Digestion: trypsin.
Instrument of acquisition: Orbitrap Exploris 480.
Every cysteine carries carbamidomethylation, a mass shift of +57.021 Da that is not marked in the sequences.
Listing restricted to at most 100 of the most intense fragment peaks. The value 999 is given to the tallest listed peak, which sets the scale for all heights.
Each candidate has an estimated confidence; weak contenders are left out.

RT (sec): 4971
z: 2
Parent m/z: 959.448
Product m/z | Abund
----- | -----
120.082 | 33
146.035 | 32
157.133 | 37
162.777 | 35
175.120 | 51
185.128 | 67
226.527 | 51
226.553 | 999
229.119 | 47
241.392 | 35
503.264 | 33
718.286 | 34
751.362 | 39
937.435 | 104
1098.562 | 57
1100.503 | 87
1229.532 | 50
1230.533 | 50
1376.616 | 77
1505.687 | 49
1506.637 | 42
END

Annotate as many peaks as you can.
y1 +R: 175.120
y4 +EQA: 503.264
y6 +TF: 751.362
y8 +AD: 937.435
y9 +Y: 1100.503
y10 +E: 1229.532
y11 +F: 1376.616
b2 +AL: 185.128
a2: 157.133
immonium F: 120.082
y10 13C: 1230.533

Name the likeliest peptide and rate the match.
ALVEEFEYADTFEQAR
How sure: secure, 99%

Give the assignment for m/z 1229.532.
Ion: y10. m/z: 1229.532. Corresponds to the last 10 residues (EYADTFEQAR), charge 1+.

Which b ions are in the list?
b2.